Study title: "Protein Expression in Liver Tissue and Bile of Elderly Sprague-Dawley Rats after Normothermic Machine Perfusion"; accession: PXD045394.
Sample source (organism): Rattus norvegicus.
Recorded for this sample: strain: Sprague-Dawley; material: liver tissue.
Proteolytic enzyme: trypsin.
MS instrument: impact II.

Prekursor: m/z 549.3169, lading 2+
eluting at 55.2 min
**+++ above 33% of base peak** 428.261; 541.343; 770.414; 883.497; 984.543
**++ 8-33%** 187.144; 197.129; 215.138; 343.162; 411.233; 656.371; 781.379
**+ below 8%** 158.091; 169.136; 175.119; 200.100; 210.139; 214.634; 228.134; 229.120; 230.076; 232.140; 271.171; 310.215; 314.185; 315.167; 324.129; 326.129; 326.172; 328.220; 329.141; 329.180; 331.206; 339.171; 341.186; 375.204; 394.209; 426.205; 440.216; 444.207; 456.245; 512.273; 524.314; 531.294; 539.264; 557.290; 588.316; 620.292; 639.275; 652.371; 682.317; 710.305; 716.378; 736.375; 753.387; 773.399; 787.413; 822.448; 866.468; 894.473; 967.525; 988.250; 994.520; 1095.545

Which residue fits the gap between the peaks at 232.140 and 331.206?
gap=99.066; residue=valine (V); residue mass=99.068

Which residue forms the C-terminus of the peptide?
Arginine (R).

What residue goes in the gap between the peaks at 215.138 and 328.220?
A difference of 113.082 is observed; it matches leucine or isoleucine (L/I), residue mass 113.084.

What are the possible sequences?
1) ITINDLPVGR (highly likely)
2) ITLNDLPVGR (less likely)
The I/L forms fit the peaks equally well.

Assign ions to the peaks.
175.119 [y1] | 232.140 [y2] | 331.206 [y3] | 428.261 [y4] | 541.343 [y5] | 656.371 [y6] | 770.414 [y7] | 883.497 [y8] | 984.543 [y9] | 215.138 [b2] | 328.220 [b3] | 557.290 [b5] | 158.091 [y1-17] | 314.185 [y3-17] | 411.233 [y4-17] | 524.314 [y5-17] | 753.387 [y7-17] | 866.468 [y8-17] | 967.525 [y9-17] | 197.129 [b2-18] | 310.215 [b3-18] | 652.371 [b6-18] | 187.144 [a2] | 228.134 [int. IN] | 229.120 [int. DL] | 230.076 [int. ND] | 326.172 [int. DLP] | 329.180 [int. TIN] | 343.162 [int. IND] | 444.207 [int. TIND] | 456.245 [int. INDL]